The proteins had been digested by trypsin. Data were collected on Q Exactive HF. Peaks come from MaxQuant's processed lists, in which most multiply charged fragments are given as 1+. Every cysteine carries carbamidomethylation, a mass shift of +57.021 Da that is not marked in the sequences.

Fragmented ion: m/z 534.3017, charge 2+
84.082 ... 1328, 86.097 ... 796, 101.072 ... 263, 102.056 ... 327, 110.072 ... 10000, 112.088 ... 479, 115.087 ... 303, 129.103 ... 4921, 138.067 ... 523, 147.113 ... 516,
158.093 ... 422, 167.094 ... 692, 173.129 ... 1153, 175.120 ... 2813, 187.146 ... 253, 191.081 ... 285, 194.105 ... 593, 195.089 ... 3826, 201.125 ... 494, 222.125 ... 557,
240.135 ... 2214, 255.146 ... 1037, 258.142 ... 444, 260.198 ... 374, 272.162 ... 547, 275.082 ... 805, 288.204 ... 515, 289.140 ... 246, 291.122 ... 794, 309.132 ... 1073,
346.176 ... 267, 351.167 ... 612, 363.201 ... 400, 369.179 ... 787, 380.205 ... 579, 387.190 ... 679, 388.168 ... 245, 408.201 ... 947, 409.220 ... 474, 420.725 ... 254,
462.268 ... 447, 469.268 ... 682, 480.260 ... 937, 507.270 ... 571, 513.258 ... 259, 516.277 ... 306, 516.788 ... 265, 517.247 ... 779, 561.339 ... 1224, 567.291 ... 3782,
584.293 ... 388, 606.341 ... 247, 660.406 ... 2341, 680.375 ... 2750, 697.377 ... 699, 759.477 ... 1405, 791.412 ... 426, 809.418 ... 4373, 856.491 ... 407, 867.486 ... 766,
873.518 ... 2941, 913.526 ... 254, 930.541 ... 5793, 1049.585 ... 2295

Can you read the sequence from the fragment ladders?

Precursor record: m/z 534.3017 | charge 2+ | neutral mass 1066.589 Da.

For the y series, read from the C-terminus and start from water plus a proton (19.018):
y1 175.120: +156.102 = R
y3 363.201: +188.081 = a gap, perhaps G + M, or S + T
y4 462.268: +99.067 = V
y5 561.339: +99.071 = V
y6 660.406: +99.067 = V
y7 759.477: +99.071 = V
y8 873.518: +114.041 = N
y9 930.541: +57.023 = G
Intact peptide (MH+) less the final y ion: 137.06 = H

Reading the b ions from the N-terminus, with a proton (1.007) as the start:
b2 195.089: +194.082 = a gap, perhaps G + H
b3 309.132: +114.043 = N
b4 408.201: +99.069 = V
b5 507.270: +99.069 = V
b6 606.341: +99.071 = V

That gives HGNVVVV[gap 188.081]R; these steps do not settle the rest.

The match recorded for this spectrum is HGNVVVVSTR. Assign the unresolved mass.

188.081 Da is ST, whose residues add up to 188.080.
Whole peptide: calculated 1066.588 Da, measured 1066.589.

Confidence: almost certain, 99%
Annotation:
- 110.072: imm(H)
- 112.088: imm(R-17)
- 158.093: y1-17
- 167.094: a2
- 175.120: y1
- 195.089: b2
- 291.122: b3-18
- 309.132: b3
- 346.176: y3-17
- 363.201: y3
- 380.205: a4
- 408.201: b4
- 462.268: y4
- 507.270: b5
- 561.339: y5
- 606.341: b6
- 660.406: y6
- 759.477: y7
- 856.491: y8-17
- 873.518: y8
- 930.541: y9